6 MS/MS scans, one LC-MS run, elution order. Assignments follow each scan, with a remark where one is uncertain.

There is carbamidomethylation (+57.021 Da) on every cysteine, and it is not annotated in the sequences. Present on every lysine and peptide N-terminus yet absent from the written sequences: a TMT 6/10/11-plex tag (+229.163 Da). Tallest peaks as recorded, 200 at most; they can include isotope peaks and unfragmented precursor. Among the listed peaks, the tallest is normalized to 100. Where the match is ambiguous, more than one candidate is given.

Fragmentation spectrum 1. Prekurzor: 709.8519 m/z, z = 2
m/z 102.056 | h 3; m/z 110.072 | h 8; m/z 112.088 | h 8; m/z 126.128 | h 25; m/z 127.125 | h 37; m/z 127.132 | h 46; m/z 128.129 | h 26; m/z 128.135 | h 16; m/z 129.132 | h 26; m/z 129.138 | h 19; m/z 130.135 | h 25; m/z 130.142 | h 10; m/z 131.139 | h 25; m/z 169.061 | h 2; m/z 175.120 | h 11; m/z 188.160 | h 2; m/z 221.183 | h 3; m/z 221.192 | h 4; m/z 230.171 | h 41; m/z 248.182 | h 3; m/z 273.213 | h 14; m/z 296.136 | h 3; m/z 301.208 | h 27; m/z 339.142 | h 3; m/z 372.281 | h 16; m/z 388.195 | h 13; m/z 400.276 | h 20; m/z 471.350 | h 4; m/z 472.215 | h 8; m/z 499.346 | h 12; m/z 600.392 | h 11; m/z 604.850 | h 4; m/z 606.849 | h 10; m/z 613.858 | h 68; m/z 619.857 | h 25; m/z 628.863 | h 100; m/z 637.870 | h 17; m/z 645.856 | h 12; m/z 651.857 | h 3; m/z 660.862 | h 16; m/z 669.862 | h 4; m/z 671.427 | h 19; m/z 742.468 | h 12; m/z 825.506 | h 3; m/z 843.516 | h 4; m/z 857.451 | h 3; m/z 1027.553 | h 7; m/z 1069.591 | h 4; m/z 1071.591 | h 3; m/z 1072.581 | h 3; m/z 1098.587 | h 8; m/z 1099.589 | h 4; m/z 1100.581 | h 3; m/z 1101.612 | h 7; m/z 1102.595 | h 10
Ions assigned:
- 175.120: y1
- 301.208: b1
- 400.276: b2
- 499.346: b3
- 600.392: b4
- 671.427: b5
- 742.468: b6
- 843.516: b7
- 825.506: b7-H2O
- 273.213: a1
- 372.281: a2
- 471.350: a3
- 660.862: precursor-H3PO4++
- 112.088: imm(R-NH3)
- 230.171: tag ion
- 126.128: reporter ion
- 127.125: reporter ion
- 127.132: reporter ion
- 128.129: reporter ion
- 128.135: reporter ion
- 129.132: reporter ion
- 129.138: reporter ion
- 130.135: reporter ion
- 130.142: reporter ion
- 131.139: reporter ion
Putative peptide: AVVTAATM[Oxidation]S[Phospho]SR (55%); else AVVTAATM[Oxidation]SS[Phospho]R (40%)
Localization is not certain.
Measured neutral mass: 1417.689 Da

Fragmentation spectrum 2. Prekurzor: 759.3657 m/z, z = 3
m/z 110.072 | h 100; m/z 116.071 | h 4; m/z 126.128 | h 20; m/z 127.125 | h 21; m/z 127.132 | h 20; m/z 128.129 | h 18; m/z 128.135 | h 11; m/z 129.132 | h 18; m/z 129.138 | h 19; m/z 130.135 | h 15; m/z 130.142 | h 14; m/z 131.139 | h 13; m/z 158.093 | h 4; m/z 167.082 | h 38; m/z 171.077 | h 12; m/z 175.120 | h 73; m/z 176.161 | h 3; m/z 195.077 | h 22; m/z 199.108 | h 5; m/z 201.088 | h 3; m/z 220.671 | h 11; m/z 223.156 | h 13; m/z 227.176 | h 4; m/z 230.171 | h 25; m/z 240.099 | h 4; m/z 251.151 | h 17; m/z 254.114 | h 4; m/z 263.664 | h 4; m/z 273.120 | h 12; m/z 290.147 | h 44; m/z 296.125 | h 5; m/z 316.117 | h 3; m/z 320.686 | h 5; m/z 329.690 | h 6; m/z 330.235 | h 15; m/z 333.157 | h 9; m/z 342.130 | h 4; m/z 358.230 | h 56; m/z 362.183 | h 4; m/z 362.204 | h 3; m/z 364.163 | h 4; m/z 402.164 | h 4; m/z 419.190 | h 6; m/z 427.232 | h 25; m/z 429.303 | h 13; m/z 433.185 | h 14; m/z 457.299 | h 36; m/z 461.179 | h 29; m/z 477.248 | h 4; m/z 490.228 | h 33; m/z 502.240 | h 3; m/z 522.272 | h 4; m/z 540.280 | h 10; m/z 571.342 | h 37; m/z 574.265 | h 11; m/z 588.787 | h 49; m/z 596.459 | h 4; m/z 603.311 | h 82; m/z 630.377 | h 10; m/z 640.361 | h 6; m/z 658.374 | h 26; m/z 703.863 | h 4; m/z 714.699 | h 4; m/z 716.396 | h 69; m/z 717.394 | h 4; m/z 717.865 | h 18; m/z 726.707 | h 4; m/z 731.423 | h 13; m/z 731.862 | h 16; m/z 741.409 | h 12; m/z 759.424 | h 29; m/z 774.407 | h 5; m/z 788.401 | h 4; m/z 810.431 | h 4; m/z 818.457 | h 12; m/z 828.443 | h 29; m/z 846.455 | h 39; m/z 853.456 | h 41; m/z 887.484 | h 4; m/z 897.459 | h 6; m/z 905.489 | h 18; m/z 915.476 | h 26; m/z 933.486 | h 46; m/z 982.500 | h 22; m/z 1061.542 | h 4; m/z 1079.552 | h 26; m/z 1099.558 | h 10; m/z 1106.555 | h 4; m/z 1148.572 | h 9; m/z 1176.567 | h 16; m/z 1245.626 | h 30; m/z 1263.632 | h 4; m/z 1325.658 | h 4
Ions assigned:
- 175.120: y1
- 290.147: y2
- 419.190: y3
- 490.228: y4
- 603.311: y5
- 716.396: y6
- 853.456: y7
- 427.232: y7++
- 982.500: y8
- 1079.552: y9
- 540.280: y9++
- 358.230: b1
- 457.299: b2
- 571.342: b3
- 658.374: b4
- 846.455: b6
- 933.486: b7
- 158.093: y1-NH3
- 273.120: y2-NH3
- 402.164: y3-NH3
- 1061.542: y9-H2O
- 1148.572: y10-H3PO4
- 1245.626: y11-H3PO4
- 640.361: b4-H2O
- 741.409: b5-H2O
- 828.443: b6-H2O
- 915.476: b7-H2O
- 1099.558: b9-H3PO4
- 1325.658: b11-H3PO4
- 731.862: b12-H3PO4++
- 788.401: b13-H3PO4++
- 330.235: a1
- 429.303: a2
- 630.377: a4
- 818.457: a6
- 905.489: a7
- 726.707: precursor-H3PO4+++
- 201.088: int. AE
- 223.156: int. HL-CO
- 227.176: int. LL
- 251.151: int. HL
- 316.117: int. AED
- 364.163: int. PEH
- 477.248: int. PEHL
- 110.072: imm(H)
- 230.171: tag ion
- 126.128: reporter ion
- 127.125: reporter ion
- 127.132: reporter ion
- 128.129: reporter ion
- 128.135: reporter ion
- 129.132: reporter ion
- 129.138: reporter ion
- 130.135: reporter ion
- 130.142: reporter ion
- 131.139: reporter ion
- 717.394: y6 isotope
Putative peptide: QVNSTSSPS[Phospho]PEHLLAEDR (98%)
PTMs: phosphorylation on S9
Molecular formula: C89[13C]4H152N26[15N]O37P
Mass error: +3.0 ppm
Matched intensity: 77%
Measured neutral mass: 2275.075 Da

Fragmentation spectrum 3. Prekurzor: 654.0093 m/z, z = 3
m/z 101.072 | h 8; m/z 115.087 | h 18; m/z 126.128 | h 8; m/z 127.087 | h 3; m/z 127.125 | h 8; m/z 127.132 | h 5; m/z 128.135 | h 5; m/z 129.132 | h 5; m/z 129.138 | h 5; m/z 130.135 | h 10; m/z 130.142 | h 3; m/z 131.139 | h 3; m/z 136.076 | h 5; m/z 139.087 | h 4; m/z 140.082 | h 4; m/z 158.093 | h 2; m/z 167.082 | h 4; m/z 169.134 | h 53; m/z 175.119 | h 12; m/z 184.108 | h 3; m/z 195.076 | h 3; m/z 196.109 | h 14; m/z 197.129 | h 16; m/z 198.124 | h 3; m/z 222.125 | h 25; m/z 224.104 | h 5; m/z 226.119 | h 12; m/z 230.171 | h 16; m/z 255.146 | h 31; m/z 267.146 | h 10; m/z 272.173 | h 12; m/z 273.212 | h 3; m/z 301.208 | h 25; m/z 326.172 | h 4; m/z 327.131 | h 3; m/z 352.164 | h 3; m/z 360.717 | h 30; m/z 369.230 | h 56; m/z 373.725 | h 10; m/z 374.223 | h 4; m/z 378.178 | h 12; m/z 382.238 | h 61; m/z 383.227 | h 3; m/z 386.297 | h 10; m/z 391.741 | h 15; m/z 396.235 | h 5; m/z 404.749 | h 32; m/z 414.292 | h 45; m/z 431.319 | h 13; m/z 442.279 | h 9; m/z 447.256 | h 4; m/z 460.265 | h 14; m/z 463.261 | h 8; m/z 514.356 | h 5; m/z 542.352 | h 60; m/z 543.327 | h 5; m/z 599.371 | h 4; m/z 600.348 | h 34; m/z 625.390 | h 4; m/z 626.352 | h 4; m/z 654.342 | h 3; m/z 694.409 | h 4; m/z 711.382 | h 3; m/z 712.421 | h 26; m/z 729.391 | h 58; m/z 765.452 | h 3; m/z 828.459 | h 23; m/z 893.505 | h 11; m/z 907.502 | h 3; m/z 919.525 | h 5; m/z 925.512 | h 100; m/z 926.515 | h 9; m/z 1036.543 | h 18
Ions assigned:
- 175.119: y1
- 272.173: y2
- 442.279: y4
- 543.327: y5
- 600.348: y6
- 729.391: y7
- 828.459: y8
- 925.512: y9
- 463.261: y9++
- 301.208: b1
- 414.292: b2
- 542.352: b3
- 158.093: y1-NH3
- 255.146: y2-NH3
- 711.382: y7-H2O
- 907.502: y9-H2O
- 1036.543: y10-NH3
- 625.390: b4-H2O
- 712.421: b5-H3PO4
- 273.212: a1
- 386.297: a2
- 514.356: a3
- 169.134: int. PV-CO
- 197.129: int. PV
- 198.124: int. PQ-CO
- 226.119: int. PQ
- 326.172: int. PVE
- 101.072: imm(Q)
- 230.171: tag ion
- 126.128: reporter ion
- 127.125: reporter ion
- 127.132: reporter ion
- 128.135: reporter ion
- 129.132: reporter ion
- 129.138: reporter ion
- 130.135: reporter ion
- 130.142: reporter ion
- 131.139: reporter ion
- 926.515: y9 isotope
Putative peptide: ALQTS[Phospho]PQPVEGTGLPR (80%); else ALQT[Phospho]SPQPVEGTGLPR (20%)
Localization is not certain.
Measured neutral mass: 1959.006 Da

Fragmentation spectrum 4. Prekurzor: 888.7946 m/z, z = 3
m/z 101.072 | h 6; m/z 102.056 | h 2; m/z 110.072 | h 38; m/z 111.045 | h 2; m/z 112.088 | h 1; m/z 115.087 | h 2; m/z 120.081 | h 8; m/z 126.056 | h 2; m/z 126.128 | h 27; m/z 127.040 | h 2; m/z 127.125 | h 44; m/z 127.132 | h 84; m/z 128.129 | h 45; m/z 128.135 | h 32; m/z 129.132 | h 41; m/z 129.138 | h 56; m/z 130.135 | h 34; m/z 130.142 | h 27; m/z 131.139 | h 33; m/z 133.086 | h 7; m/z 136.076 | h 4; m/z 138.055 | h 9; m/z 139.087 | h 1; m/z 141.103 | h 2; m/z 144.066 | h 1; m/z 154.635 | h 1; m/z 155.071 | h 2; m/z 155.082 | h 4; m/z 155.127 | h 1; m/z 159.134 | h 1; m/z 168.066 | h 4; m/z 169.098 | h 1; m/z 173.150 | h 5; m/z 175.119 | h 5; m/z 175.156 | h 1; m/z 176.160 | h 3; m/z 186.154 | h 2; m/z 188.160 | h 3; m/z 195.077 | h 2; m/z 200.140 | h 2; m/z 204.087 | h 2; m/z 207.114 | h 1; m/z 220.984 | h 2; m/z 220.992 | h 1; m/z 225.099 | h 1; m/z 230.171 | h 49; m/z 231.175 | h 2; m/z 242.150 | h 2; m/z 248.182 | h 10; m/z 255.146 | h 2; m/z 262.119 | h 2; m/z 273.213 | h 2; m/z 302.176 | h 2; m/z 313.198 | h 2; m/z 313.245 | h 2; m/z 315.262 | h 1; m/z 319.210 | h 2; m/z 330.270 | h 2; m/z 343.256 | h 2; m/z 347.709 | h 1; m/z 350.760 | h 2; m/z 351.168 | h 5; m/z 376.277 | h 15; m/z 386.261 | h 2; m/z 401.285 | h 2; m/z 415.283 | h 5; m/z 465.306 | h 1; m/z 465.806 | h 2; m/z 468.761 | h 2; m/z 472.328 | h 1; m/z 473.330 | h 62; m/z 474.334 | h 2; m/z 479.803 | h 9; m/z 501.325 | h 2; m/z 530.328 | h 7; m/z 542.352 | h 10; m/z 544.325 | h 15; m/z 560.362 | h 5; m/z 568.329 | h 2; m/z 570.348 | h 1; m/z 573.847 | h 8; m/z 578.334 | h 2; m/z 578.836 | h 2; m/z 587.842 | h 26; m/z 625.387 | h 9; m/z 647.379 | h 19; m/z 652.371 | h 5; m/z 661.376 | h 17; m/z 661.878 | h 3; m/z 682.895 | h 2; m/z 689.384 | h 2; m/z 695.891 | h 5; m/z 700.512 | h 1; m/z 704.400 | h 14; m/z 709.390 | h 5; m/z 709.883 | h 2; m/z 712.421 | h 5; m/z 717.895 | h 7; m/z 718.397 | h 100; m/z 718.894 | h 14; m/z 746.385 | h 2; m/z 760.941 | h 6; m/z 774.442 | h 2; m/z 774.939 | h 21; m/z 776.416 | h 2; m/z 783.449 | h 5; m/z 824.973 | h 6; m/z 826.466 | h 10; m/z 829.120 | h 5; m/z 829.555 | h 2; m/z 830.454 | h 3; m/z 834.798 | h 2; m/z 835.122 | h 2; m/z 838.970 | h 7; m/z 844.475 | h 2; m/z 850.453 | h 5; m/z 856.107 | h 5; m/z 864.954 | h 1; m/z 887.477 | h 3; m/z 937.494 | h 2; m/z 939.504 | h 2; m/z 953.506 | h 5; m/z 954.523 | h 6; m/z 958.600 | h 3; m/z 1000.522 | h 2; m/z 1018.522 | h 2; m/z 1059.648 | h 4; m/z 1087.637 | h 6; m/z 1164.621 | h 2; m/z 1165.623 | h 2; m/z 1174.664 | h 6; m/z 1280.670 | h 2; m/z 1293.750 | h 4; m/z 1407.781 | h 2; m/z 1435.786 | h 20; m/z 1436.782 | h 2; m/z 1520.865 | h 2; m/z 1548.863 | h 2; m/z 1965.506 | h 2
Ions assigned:
- 376.277: y1
- 473.330: y2
- 343.256: b1
- 700.512: b2
- 350.760: b2++
- 829.555: b3
- 415.283: b3++
- 958.600: b4
- 479.803: b4++
- 1087.637: b5
- 544.325: b5++
- 1174.664: b6
- 587.842: b6++
- 661.376: b7++
- 1435.786: b8
- 718.397: b8++
- 1548.863: b9
- 774.939: b9++
- 838.970: b10++
- 939.504: b12++
- 542.352: y3-H3PO4
- 689.384: y4-H3PO4
- 776.416: y5-H3PO4
- 1018.522: y7-H3PO4
- 578.836: b6-H2O++
- 652.371: b7-H2O++
- 709.390: b8-H2O++
- 830.454: b10-NH3++
- 315.262: a1
- 1059.648: a5
- 242.150: int. IQ
- 262.119: int. FN
- 101.072: imm(Q)
- 102.056: imm(E)
- 120.081: imm(F)
- 230.171: tag ion
- 126.128: reporter ion
- 127.125: reporter ion
- 127.132: reporter ion
- 128.129: reporter ion
- 128.135: reporter ion
- 129.132: reporter ion
- 129.138: reporter ion
- 130.135: reporter ion
- 130.142: reporter ion
- 131.139: reporter ion
- 231.175: tag ion isotope
- 474.334: y2 isotope
- 661.878: b7++ isotope
- 718.894: b8++ isotope
- 1436.782: b8 isotope
Putative peptide: LKEEESFNIQNSM[Oxidation]S[Phospho]PK (70%); else LKEEESFNIQNS[Phospho]M[Oxidation]SPK (30%)
Localization is not certain.
Measured neutral mass: 2663.362 Da

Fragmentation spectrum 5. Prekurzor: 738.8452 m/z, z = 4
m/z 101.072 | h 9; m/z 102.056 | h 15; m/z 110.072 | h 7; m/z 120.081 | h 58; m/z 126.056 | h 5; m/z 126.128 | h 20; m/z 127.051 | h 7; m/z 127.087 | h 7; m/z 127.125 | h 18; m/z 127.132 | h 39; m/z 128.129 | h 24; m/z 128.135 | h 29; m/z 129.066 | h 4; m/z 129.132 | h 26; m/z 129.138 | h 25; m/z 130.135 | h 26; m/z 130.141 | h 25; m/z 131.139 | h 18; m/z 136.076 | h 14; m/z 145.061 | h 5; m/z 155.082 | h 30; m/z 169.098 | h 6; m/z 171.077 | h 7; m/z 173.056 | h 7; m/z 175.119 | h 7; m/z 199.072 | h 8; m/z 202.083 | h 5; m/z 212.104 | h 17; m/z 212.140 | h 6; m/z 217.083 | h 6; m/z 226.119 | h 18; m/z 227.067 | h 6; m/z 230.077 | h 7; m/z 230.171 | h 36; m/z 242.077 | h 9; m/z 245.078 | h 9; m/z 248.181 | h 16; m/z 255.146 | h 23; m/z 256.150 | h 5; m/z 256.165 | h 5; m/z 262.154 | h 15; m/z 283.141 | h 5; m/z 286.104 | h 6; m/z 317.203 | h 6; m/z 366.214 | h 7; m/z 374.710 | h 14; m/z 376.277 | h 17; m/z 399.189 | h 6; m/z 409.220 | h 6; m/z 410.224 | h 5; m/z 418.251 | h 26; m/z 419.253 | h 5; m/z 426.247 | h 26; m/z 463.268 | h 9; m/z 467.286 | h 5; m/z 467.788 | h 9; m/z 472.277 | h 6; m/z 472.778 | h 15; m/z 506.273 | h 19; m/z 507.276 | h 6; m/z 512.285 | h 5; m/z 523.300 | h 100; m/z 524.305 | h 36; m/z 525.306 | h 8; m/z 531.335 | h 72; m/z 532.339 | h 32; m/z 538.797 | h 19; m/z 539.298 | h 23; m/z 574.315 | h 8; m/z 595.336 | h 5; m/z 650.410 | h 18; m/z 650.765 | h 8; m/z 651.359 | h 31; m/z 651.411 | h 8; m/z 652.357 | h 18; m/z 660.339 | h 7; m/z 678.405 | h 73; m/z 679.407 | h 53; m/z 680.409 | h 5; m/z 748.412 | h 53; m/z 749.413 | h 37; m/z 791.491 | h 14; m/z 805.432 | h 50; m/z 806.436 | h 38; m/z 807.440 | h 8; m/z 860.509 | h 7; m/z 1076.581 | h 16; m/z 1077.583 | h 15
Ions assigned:
- 175.119: y1
- 426.247: y4
- 523.300: y5
- 262.154: y5++
- 651.359: y7
- 748.412: y8
- 374.710: y8++
- 805.432: y9
- 317.203: b1
- 418.251: b2
- 531.335: b3
- 678.405: b4
- 791.491: b5
- 255.146: y2-NH3
- 409.220: y4-NH3
- 506.273: y5-NH3
- 860.509: b6-H3PO4
- 1076.581: b8-H3PO4
- 650.410: a4
- 101.072: int. AG-CO
- 127.051: int. SG-H2O
- 127.087: int. GP-CO
- 129.066: int. AG
- 145.061: int. SG
- 155.082: int. GP
- 169.098: int. AP
- 173.056: int. GD
- 199.072: int. TD-H2O
- 212.104: int. GPG
- 217.083: int. TD
- 226.119: int. PGA
- 227.067: int. DE-H2O
- 230.077: int. DGG
- 245.078: int. DE
- 283.141: int. GPGA
- 102.056: imm(E)
- 120.081: imm(F)
- 230.171: tag ion
- 126.128: reporter ion
- 127.125: reporter ion
- 127.132: reporter ion
- 128.129: reporter ion
- 128.135: reporter ion
- 129.132: reporter ion
- 129.138: reporter ion
- 130.135: reporter ion
- 130.141: reporter ion
- 131.139: reporter ion
- 256.150: y2-NH3 isotope
- 419.253: b2 isotope
- 507.276: y5-NH3 isotope
- 524.305: y5 isotope
- 525.306: y5 2nd isotope
- 532.339: b3 isotope
- 651.411: a4 isotope
- 652.357: y7 isotope
- 679.407: b4 isotope
- 680.409: b4 2nd isotope
- 749.413: y8 isotope
- 806.436: y9 isotope
- 807.440: y9 2nd isotope
- 1077.583: b8-H3PO4 isotope
Putative peptide: STLFLS[Phospho]TDAGDEDGGDSGLGPGAPPGPR (65%); else STLFLST[Phospho]DAGDEDGGDSGLGPGAPPGPR (20%)
Localization is not certain.
Measured neutral mass: 2951.352 Da

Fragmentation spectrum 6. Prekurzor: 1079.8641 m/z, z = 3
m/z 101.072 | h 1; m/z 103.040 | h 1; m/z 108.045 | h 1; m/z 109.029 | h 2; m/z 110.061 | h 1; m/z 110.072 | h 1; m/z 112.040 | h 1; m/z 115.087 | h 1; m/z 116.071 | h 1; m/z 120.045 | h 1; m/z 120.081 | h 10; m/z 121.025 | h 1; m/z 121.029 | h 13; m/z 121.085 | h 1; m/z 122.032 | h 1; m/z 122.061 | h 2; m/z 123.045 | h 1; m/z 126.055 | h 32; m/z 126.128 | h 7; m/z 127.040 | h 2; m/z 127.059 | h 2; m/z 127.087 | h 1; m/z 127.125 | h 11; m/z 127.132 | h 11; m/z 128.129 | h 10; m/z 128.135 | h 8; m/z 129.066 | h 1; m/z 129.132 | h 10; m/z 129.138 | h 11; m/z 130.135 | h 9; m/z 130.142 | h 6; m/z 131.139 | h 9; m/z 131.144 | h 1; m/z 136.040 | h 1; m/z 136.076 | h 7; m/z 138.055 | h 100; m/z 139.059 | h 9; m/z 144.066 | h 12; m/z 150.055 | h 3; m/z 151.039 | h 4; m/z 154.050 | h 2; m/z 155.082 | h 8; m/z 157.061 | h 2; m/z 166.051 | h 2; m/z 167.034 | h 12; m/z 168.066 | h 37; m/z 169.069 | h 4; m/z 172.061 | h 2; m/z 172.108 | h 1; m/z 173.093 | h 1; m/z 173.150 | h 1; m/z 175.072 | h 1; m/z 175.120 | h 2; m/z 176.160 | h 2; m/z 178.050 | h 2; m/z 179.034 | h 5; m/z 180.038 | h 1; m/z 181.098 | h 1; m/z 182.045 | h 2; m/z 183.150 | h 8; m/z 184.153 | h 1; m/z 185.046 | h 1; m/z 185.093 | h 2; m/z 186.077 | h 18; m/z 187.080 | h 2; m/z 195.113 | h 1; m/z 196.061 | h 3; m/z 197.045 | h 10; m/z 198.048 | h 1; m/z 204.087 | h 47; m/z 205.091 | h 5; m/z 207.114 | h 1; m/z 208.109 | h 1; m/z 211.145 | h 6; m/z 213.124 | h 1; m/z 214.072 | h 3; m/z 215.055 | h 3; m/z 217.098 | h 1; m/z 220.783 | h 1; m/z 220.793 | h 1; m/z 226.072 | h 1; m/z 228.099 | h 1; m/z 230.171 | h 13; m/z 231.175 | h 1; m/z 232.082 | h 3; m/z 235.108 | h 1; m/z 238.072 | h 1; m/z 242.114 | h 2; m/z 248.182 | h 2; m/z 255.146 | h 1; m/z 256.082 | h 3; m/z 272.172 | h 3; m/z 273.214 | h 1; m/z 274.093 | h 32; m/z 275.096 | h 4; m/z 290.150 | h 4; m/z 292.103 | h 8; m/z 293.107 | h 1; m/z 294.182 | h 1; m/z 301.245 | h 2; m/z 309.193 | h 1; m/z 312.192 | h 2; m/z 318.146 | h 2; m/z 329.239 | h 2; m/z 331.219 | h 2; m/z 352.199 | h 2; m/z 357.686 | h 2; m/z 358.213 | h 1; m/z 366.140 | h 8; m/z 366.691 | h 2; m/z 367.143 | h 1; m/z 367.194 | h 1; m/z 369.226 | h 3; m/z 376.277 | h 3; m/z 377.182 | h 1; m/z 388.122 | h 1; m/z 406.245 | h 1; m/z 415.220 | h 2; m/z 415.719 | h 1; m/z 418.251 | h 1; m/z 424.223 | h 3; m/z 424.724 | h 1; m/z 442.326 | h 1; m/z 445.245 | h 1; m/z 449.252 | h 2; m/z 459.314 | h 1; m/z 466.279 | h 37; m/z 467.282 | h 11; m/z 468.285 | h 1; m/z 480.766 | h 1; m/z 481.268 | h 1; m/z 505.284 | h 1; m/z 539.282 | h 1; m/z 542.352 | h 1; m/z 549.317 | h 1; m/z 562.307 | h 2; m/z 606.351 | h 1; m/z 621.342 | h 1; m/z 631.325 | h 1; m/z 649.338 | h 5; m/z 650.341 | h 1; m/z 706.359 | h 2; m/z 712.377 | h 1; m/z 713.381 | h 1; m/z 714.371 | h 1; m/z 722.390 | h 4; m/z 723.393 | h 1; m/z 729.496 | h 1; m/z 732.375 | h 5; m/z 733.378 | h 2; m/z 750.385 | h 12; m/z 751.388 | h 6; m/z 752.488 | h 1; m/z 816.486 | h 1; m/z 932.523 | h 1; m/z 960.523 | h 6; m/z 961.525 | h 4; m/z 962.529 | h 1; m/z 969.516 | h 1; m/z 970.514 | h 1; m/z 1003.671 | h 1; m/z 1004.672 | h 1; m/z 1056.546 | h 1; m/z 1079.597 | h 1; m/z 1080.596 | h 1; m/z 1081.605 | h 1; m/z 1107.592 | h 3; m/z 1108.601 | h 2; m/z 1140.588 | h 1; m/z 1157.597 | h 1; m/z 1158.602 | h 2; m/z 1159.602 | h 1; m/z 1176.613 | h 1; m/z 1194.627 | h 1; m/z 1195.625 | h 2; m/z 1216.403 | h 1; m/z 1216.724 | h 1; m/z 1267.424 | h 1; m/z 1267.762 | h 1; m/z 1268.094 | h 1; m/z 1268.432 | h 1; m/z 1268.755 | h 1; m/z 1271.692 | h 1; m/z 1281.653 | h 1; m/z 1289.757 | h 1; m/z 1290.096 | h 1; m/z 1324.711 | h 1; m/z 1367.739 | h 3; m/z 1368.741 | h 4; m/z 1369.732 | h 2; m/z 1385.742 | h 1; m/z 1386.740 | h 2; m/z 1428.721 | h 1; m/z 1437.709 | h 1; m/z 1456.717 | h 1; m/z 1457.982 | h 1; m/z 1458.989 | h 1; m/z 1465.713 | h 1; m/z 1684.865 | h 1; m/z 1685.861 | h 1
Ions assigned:
- 175.120: y1
- 272.172: y2
- 369.226: y3
- 466.279: y4
- 1465.713: y13
- 331.219: b1
- 418.251: b2
- 505.284: b3
- 562.307: b4
- 649.338: b5
- 750.385: b6
- 960.523: b8
- 1107.592: b9
- 1194.627: b10
- 1281.653: b11
- 255.146: y2-NH3
- 352.199: y3-NH3
- 449.252: y4-NH3
- 549.317: y5-H3PO4
- 712.377: y6-H3PO4
- 969.516: y9-H3PO4
- 1056.546: y10-H3PO4
- 1157.597: y11-H3PO4
- 1367.739: y13-H3PO4
- 1684.865: y16-H3PO4
- 631.325: b5-H2O
- 732.375: b6-H2O
- 1176.613: b10-H2O
- 1437.709: b13-H2O
- 621.342: a5
- 722.390: a6
- 932.523: a8
- 1079.597: a9
- 242.114: int. SPG
- 294.182: int. TPL-H2O
- 312.192: int. TPL
- 318.146: int. PGY
- 358.213: int. PLF
- 445.245: int. PLFS
- 120.081: imm(F)
- 136.076: imm(Y)
- 230.171: tag ion
- 126.128: reporter ion
- 127.125: reporter ion
- 127.132: reporter ion
- 128.129: reporter ion
- 128.135: reporter ion
- 129.132: reporter ion
- 129.138: reporter ion
- 130.135: reporter ion
- 130.142: reporter ion
- 131.139: reporter ion
- 131.144: reporter ion
- 121.085: imm(F) isotope
- 231.175: tag ion isotope
- 467.282: y4 isotope
- 468.285: y4 2nd isotope
- 650.341: b5 isotope
- 713.381: y6-H3PO4 isotope
- 723.393: a6 isotope
- 733.378: b6-H2O isotope
- 751.388: b6 isotope
- 961.525: b8 isotope
- 962.529: b8 2nd isotope
- 970.514: y9-H3PO4 isotope
- 1080.596: a9 isotope
- 1081.605: a9 2nd isotope
- 1108.601: b9 isotope
- 1368.741: y13-H3PO4 isotope
- 1685.861: y16-H3PO4 isotope
Putative peptide: TSSGSTPLFSSSSPGYPLTSGTVYT[Phospho]PPPR (80%); else none of these (20%)
Measured neutral mass: 3236.570 Da

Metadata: The biological source of the sample is Mus musculus. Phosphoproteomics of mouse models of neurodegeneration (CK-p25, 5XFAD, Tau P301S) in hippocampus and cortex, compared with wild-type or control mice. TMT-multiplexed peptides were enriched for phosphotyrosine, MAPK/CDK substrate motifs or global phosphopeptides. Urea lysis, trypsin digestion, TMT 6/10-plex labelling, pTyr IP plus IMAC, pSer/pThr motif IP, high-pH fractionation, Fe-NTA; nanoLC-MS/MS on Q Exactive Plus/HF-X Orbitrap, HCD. Sample conditions: method: TMT labelled, phosphopeptide enrichment, LC-MS/MS. Protein cleavage by trypsin. The peptide ions were fragmented by HCD.